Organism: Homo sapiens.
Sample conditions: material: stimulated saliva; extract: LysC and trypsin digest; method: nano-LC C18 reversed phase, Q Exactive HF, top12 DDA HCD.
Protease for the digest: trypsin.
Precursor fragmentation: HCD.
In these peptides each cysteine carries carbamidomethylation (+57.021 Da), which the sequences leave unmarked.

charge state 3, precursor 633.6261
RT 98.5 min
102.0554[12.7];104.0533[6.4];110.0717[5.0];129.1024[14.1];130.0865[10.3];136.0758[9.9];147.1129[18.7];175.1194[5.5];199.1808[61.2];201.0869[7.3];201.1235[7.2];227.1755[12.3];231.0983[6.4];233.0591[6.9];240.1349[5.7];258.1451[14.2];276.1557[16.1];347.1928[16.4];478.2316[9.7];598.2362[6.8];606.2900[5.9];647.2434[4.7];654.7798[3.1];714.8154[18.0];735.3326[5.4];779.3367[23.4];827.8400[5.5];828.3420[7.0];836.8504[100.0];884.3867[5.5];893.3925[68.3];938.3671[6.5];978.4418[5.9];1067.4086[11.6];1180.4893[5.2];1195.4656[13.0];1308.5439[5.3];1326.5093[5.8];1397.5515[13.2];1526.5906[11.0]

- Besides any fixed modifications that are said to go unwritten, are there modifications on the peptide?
  Yes. Modification(s): deamidation on N3.

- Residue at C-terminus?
  K = lysine.

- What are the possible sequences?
  ILN(deam)EMRDQYEQMAEK - 99%

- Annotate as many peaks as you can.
  y13²⁺ = 836.8504 | y14²⁺ = 893.3925 | a2 = 199.1808 | y12²⁺ = 779.3367 | y1 = 147.1129 | y11²⁺ = 714.8154 | y3 = 347.1928 | y2 = 276.1557 | y2-H2O = 258.1451 | y1-H2O = 129.1024 | imm. E = 102.0554 | b2 = 227.1755 | y1-NH3 = 130.0865 | imm. Y = 136.0758 | y4 = 478.2316 | int(AE) = 201.0869 | y13-NH3²⁺ = 828.3420 | imm. M = 104.0533 | y5 = 606.2900 | y13-H2O²⁺ = 827.8400 | y14-H2O²⁺ = 884.3867 | y6 = 735.3326

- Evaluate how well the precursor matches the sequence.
  Computed m/z 633.6256, giving +0.8 ppm error.

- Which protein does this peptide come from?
  Keratin, type I cytoskeletal 16 (KRT16, P08779), residues 285 to 299.

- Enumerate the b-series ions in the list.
  b2.

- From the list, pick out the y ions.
  y1, y2, y3, y4, y5, y6, y11, y12, y13 and y14.